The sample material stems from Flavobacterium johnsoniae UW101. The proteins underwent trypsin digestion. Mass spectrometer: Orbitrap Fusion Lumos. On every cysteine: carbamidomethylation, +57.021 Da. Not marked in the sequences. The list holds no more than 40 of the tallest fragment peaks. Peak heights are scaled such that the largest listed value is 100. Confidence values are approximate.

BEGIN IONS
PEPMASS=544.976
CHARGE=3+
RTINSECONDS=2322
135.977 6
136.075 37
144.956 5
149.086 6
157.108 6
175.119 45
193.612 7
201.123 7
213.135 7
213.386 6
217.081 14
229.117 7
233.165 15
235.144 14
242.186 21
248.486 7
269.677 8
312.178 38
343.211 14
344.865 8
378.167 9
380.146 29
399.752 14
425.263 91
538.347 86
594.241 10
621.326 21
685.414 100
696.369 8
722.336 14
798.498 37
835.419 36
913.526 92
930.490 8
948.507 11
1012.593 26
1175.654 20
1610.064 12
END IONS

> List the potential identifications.
LKTDYVDLFLLHR
Certainty: 0.99

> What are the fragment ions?
175.119 → y1
312.178 → y2
425.263 → y3
213.135 → y3^2
538.347 → y4
269.677 → y4^2
685.414 → y5
343.211 → y5^2
798.498 → y6
399.752 → y6^2
913.526 → y7
1012.593 → y8
1175.654 → y9
696.369 → y11^2
242.186 → b2
621.326 → b5
835.419 → b7
948.507 → b8
157.108 → y1-H2O
930.490 → b8-H2O
201.123 → DL-CO internal
217.081 → TD internal
229.117 → DL internal
378.167 → DYV internal
380.146 → TDY internal
136.075 → Imm-Y

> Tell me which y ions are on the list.
y1, y2, y3, y4, y5, y6, y7, y8, y9 and y11.

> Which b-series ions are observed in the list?
b2, b5, b7 and b8.

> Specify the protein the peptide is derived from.
Aldo/keto reductase (Fjoh_0714, A5FM22), residues 112 to 124.